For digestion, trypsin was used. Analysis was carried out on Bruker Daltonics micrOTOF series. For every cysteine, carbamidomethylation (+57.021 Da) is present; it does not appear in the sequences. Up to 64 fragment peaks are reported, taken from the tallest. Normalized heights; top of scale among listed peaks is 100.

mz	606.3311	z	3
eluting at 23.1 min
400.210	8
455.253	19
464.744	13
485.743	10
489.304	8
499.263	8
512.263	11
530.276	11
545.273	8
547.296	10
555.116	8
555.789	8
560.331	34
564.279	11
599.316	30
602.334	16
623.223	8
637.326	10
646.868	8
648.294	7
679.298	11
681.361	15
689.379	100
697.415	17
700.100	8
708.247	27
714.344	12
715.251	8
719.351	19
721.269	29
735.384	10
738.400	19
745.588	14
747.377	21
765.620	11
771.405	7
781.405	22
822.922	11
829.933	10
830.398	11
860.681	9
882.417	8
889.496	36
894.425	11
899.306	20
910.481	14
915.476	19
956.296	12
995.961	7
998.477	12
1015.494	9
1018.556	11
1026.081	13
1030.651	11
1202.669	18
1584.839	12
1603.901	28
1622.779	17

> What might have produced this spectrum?
VNQIGSVTESIEAVTAAK [99%]

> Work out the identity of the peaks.
b4+: 455.253
y5+: 489.304
y6+: 560.331
b6+: 599.316
b7-NH3+: 681.361
y7+: 689.379
y15++: 738.400
b8-H2O+: 781.405
y9+: 889.496
b10-NH3+: 998.477
b10+: 1015.494
y10+: 1018.556

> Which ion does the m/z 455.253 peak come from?
The ion b4+ gives the peak at m/z 455.253; it corresponds to the first 4 residues (VNQI), charge 1+.